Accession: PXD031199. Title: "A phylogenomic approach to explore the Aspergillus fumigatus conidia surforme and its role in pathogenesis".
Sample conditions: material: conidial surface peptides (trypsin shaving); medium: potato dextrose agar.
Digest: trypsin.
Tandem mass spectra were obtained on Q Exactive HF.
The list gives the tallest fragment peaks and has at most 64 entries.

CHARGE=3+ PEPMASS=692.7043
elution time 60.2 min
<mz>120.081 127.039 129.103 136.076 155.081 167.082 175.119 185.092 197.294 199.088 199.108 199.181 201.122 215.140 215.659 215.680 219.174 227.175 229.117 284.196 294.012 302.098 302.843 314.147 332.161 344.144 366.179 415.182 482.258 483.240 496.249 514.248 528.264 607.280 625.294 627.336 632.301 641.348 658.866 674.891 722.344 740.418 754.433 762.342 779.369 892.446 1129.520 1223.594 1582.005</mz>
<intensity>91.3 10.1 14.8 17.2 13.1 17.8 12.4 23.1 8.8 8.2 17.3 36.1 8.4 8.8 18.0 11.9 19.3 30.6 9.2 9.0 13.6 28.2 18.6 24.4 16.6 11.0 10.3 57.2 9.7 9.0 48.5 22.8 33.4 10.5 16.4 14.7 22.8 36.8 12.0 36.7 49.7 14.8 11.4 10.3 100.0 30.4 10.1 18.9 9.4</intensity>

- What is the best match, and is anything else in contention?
  1) ILIDDAIVPSFLGPESSRF: 99%

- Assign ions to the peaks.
  120.081: imm(F), 155.081: int. GP, 167.082: int. PS-H2O, 185.092: int. PS, 199.181: a2, 201.122: int. ID-CO, 227.175: b2, 229.117: int. ID, 284.196: int. AIV, 302.098: int. DDA, 314.147: int. PSF-H2O, 332.161: int. PSF, 344.144: int. IDD, 415.182: int. IDDA, 496.249: y4, 607.280: y5-H2O, 625.294: y5, 641.348: b6, 722.344: y6, 754.433: b7, 762.342: y7-NH3, 779.369: y7, 892.446: y8, 1223.594: y11